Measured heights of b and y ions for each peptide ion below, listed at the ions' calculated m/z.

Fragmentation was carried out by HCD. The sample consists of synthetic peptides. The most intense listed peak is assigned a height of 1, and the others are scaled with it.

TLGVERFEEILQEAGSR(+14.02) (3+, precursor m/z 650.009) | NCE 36
BEGIN PEAKS
189.135 / 0.09 y_1
202.616 / 0.01 y_4 2+
215.139 / 0.18 b_2
272.160 / 0.06 b_3
276.167 / 0.02 y_2
333.188 / 0.18 y_3
404.225 / 0.34 y_4
466.745 / 0.01 b_8 2+
531.267 / 0.04 b_9 2+
533.268 / 0.37 y_5
656.373 / 0.02 b_6
661.326 / 0.43 y_6
724.878 / 0.05 y_12 2+
774.410 / 0.24 y_7
789.400 / 0.07 y_13 2+
838.934 / 0.05 y_14 2+
867.444 / 1.00 y_15 2+
887.495 / 0.05 y_8
923.987 / 0.04 y_16 2+
932.484 / 0.09 b_8
1016.537 / 0.04 y_9
1061.526 / 0.52 b_9
1145.580 / 0.02 y_10
1174.610 / 0.21 b_10
1287.694 / 0.06 b_11
1292.648 / 0.03 y_11
END PEAKS

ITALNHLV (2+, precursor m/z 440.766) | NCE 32
BEGIN PEAKS
118.086 / 0.08 y_1
215.139 / 0.87 b_2
231.170 / 0.10 y_2
286.176 / 0.07 b_3
298.182 / 0.02 y_5 2+
325.685 / 0.04 b_6 2+
368.229 / 0.85 y_3
482.272 / 0.44 y_4
595.356 / 0.39 y_5
650.362 / 0.76 b_6
666.393 / 0.98 y_6
767.441 / 1.00 y_7
END PEAKS

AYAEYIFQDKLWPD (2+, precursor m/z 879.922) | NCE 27
BEGIN PEAKS
231.098 / 1.00 y_2
235.108 / 0.07 b_2
306.145 / 0.05 b_3
417.177 / 0.08 y_3
435.187 / 0.06 b_4
598.251 / 0.06 b_5
658.356 / 0.01 y_5
711.335 / 0.05 b_6
764.877 / 0.02 b_12 2+
773.383 / 0.02 y_6
813.404 / 0.02 b_13 2+
858.403 / 0.02 b_7
901.441 / 0.02 y_7
986.462 / 0.02 b_8
1048.510 / 0.06 y_8
1101.489 / 0.02 b_9
1161.594 / 0.03 y_9
1229.584 / 0.03 b_10
1324.657 / 0.04 y_10
1342.668 / 0.14 b_11
1528.747 / 0.17 b_12
END PEAKS

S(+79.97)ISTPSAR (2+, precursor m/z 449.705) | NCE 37
BEGIN PEAKS
175.119 / 0.40 y_1
215.624 / 0.07 y_4 2+
246.156 / 0.03 y_2
266.148 / 0.03 y_5 2+
281.090 / 0.03 b_2
333.188 / 0.07 y_3
430.241 / 1.00 y_4
531.289 / 0.10 y_5
618.321 / 0.37 y_6
731.405 / 0.02 y_7
END PEAKS

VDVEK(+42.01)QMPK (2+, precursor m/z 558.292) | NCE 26
BEGIN PEAKS
147.113 / 0.08 y_1
215.103 / 0.62 b_2
244.166 / 0.62 y_2
314.171 / 0.17 b_3
337.189 / 0.02 y_5 2+
375.206 / 0.21 y_3
401.710 / 0.06 y_6 2+
443.214 / 0.08 b_4
451.244 / 0.76 y_7 2+
503.265 / 0.22 y_4
508.758 / 0.09 y_8 2+
613.319 / 0.07 b_5
673.370 / 0.62 y_5
741.378 / 0.10 b_6
802.413 / 1.00 y_6
872.418 / 0.12 b_7
901.481 / 0.85 y_7
969.471 / 0.02 b_8
1016.508 / 0.69 y_8
END PEAKS

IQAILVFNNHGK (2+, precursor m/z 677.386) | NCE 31
BEGIN PEAKS
147.113 / 0.20 y_1
204.134 / 0.06 y_2
242.150 / 0.86 b_2
313.187 / 1.00 b_3
341.193 / 0.12 y_3
408.212 / 0.03 y_7 2+
426.271 / 0.24 b_4
455.236 / 0.09 y_4
464.754 / 0.07 y_8 2+
539.355 / 0.03 b_5
556.814 / 0.08 y_10 2+
569.279 / 0.20 y_5
620.844 / 0.03 y_11 2+
716.347 / 0.57 y_6
815.416 / 0.57 y_7
928.500 / 0.93 y_8
1041.584 / 0.38 y_9
1112.621 / 0.84 y_10
END PEAKS

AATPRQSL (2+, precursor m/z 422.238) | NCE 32
BEGIN PEAKS
132.102 / 0.10 y_1
143.081 / 0.22 b_2
219.134 / 0.05 y_2
244.129 / 0.07 b_3
300.677 / 0.13 y_5 2+
347.193 / 0.03 y_3
351.201 / 0.04 y_6 2+
356.690 / 0.01 b_7 2+
503.294 / 0.08 y_4
600.346 / 1.00 y_5
625.342 / 0.01 b_6
701.394 / 0.32 y_6
712.374 / 0.05 b_7
772.431 / 0.08 y_7
END PEAKS